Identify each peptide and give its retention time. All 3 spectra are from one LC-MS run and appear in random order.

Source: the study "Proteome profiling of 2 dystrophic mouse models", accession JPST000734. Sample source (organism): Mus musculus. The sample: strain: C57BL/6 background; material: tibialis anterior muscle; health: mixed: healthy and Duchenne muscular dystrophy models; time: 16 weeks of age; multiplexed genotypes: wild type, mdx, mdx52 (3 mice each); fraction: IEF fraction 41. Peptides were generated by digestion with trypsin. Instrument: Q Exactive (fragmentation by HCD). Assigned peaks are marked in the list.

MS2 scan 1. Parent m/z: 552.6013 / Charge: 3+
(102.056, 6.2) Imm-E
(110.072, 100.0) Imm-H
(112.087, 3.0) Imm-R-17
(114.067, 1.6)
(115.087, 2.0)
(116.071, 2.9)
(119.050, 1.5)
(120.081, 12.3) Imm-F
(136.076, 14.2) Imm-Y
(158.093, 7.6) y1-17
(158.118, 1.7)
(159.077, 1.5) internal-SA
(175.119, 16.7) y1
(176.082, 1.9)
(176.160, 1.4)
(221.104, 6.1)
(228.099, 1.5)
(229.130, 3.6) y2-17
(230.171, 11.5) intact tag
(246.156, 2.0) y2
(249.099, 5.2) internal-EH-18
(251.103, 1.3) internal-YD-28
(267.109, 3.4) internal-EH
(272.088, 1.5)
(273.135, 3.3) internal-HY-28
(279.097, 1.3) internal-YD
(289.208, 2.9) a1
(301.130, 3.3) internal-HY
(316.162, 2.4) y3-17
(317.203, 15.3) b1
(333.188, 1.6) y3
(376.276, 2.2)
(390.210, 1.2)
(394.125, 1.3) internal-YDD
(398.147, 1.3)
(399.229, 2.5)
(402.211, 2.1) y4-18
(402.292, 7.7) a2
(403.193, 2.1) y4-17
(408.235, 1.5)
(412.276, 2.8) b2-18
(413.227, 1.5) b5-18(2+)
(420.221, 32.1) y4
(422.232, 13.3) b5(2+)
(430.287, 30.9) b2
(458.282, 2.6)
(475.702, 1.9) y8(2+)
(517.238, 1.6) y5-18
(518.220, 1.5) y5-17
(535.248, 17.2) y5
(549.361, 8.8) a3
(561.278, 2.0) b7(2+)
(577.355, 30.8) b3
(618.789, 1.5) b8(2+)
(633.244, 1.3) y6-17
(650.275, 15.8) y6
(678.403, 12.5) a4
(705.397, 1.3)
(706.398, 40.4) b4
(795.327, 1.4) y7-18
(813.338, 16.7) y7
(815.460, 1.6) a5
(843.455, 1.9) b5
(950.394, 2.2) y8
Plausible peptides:
* (+229.16)-SLFEHYDDSSAR (very high, 99%)
RT: 34.1 min

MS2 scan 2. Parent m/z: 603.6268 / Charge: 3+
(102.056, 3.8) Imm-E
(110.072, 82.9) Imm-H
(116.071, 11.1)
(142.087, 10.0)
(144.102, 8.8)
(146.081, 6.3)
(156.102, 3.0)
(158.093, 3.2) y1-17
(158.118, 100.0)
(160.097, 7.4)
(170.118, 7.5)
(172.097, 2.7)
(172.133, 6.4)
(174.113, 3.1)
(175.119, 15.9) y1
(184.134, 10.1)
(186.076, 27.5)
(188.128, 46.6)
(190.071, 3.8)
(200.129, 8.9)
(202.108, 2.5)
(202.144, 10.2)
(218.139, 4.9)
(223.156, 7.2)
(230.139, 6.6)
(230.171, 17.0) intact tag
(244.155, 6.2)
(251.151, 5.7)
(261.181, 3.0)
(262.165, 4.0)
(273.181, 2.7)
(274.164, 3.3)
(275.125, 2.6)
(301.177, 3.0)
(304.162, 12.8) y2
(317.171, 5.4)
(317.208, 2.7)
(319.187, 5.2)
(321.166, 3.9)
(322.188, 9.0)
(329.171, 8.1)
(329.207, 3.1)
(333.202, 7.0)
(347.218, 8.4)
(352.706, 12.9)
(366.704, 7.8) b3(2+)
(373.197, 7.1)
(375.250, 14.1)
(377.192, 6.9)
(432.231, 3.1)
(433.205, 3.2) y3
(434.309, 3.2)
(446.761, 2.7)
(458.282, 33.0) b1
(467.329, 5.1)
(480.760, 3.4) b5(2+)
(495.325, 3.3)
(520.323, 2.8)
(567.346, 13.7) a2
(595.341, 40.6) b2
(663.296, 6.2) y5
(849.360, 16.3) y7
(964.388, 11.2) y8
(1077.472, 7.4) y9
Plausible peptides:
* (+229.16)-K(+100.02)HHLDGETEEER (high, 90%)
RT: 16.9 min

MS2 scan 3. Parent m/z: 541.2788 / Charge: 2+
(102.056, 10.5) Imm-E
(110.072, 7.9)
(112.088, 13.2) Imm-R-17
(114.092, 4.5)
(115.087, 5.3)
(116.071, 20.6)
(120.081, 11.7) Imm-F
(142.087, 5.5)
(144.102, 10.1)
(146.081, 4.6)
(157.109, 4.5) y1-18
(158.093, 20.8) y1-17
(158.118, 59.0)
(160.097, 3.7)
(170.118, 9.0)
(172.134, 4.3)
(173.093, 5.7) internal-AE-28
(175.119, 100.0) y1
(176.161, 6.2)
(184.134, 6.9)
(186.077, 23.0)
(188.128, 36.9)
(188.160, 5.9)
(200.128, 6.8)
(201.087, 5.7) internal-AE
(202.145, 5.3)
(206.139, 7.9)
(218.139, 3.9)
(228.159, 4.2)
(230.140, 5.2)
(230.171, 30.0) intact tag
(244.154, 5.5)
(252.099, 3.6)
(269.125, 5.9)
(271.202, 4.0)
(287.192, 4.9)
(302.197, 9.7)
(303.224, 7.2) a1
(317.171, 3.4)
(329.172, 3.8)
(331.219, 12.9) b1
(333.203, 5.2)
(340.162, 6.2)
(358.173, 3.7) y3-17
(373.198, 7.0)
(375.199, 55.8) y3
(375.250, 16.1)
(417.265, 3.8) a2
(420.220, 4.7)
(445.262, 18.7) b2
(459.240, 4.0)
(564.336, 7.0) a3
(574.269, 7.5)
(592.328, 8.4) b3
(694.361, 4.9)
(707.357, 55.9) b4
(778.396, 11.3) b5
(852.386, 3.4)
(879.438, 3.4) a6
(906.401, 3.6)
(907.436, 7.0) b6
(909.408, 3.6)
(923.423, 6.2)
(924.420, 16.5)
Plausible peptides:
* (+229.16)-TNFDAER (high, 95%)
RT: 22.4 min